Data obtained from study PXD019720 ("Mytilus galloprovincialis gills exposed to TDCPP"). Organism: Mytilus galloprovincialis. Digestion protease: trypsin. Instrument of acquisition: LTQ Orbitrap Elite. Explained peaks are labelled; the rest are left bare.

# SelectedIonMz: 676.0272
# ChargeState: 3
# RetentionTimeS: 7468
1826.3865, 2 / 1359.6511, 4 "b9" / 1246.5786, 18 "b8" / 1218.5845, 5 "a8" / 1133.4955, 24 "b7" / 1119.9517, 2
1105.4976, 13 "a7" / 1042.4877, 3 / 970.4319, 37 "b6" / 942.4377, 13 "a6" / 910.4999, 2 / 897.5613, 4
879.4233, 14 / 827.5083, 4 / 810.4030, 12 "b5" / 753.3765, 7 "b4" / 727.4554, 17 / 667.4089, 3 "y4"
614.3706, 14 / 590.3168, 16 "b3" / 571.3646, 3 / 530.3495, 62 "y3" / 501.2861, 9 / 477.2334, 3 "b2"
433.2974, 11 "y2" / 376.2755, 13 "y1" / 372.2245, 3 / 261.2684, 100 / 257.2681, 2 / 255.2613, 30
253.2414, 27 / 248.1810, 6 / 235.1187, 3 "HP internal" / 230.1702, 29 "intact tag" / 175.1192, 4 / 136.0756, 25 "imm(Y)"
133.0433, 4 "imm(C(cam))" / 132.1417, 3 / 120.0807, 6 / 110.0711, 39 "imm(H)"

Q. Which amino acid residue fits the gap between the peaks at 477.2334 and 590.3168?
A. A residue mass of 113.0841, that of leucine or isoleucine (L/I), matches the observed gap of 113.0834.

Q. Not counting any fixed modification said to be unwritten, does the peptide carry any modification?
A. Yes, the peptide is modified: a TMT 6/10/11-plex tag on the N-terminus, carbamidomethylation on C1, carbamidomethylation on C6 and a TMT 6/10/11-plex tag on K13.

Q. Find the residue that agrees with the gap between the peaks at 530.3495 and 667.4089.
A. The gap comes to 137.0594. The residue that fits is histidine (H), residue mass 137.0589.

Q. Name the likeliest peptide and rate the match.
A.
#1 (tmt)-C(cam)SLYGC(cam)YLLHPGK(tmt) (99%)